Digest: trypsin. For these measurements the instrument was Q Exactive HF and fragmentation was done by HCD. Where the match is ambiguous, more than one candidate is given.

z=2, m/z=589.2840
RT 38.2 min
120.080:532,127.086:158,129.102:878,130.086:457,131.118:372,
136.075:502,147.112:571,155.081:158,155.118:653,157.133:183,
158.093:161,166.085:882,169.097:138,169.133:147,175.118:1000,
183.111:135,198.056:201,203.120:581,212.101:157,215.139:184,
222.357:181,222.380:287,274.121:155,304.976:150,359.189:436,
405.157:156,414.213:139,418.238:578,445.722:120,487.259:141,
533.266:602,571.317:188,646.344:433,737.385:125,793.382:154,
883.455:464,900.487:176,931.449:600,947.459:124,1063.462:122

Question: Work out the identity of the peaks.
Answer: 175.118: y1 +R, 418.238: y4 +AAT, 533.266: y5 +D, 646.344: y6 +L, 793.382: y7 +M[+15.9949], 445.722: y8^2+ +P, 947.459: y9 +G, 158.093: y1-NH3, 883.455: y9-CH4SO, 203.120: a2

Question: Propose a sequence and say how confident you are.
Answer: VMGPM[+15.9949]LDAATR
Certainty: high, 98%

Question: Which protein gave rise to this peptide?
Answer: DNA-directed RNA polymerase III subunit RPC2 (Polr3b, P59470), residues 790 to 800.

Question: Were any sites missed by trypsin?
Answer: None.

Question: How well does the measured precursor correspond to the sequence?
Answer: The deviation from the calculated m/z of 589.2888 is -8.2 ppm.